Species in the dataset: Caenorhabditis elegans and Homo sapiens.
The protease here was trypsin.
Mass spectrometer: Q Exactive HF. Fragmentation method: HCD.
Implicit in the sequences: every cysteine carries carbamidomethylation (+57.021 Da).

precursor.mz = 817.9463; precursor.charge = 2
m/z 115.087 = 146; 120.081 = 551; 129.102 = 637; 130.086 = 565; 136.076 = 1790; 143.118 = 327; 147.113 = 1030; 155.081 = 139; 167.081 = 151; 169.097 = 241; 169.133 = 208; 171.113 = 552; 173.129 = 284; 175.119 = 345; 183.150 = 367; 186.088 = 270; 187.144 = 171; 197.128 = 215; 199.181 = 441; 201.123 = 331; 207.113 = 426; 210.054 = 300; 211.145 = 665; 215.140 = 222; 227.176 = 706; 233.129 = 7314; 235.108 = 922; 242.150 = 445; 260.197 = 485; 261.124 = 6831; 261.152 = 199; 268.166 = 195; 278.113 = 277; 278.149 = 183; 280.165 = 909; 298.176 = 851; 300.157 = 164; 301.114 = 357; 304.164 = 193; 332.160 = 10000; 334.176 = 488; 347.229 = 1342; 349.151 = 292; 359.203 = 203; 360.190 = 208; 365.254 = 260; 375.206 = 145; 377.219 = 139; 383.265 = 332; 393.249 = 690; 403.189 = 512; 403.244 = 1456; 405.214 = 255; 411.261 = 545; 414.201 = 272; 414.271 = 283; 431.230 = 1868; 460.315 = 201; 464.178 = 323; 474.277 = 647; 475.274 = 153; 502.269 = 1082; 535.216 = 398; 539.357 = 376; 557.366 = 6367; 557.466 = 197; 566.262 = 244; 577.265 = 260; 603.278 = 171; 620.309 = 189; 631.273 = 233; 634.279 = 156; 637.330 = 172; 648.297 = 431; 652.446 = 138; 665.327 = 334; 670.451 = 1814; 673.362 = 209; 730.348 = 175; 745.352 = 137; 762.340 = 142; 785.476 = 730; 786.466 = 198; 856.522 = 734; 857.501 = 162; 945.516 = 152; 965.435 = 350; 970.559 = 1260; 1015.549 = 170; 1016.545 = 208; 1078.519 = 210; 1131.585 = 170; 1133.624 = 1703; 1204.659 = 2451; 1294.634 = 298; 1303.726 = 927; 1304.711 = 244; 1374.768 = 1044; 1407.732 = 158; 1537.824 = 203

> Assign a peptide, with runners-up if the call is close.
PYAVAYNADLPLSIK
How sure: almost certain

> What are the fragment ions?
147.11 y1; 260.20 y2; 347.23 y3; 460.32 y4; 557.37 y5; 670.45 y6; 785.48 y7; 856.52 y8; 970.56 y9; 1133.62 y10; 1204.66 y11; 1303.73 y12; 1374.77 y13; 1537.82 y14; 261.12 b2; 332.16 b3; 431.23 b4; 502.27 b5; 665.33 b6; 965.44 b9; 1078.52 b10; 129.10 y1-H2O; 130.09 y1-NH3; 539.36 y5-H2O; 652.45 y6-H2O; 762.34 b7-NH3; 233.13 a2; 304.16 a3; 637.33 a6; 143.12 int. AV-CO; 171.11 int. AV; 173.13 int. LS-CO; 183.15 int. LP-CO; 186.09 int. NA; 201.12 int. LS; 207.11 int. YA-CO; 211.15 int. LP; 235.11 int. YA; 242.15 int. AVA; 278.11 int. YN; 280.17 int. PLS-H2O; 298.18 int. PLS; 300.16 int. ADL; 301.11 int. NAD; 334.18 int. YAV; 349.15 int. AYN; 405.21 int. YAVA; 411.26 int. LPLS; 414.20 int. NADL; 464.18 int. YNAD; 136.08 imm(Y)

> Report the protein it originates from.
Aldehyde dehydrogenase domain-containing protein (alh-1, Q20780, Caenorhabditis elegans), residues 123 to 137.

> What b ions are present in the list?
b2, b3, b4, b5, b6, b9 and b10.

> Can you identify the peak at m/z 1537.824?
m/z 1537.824: y14, the last 14 residues (YAVAYNADLPLSIK), charge 1+.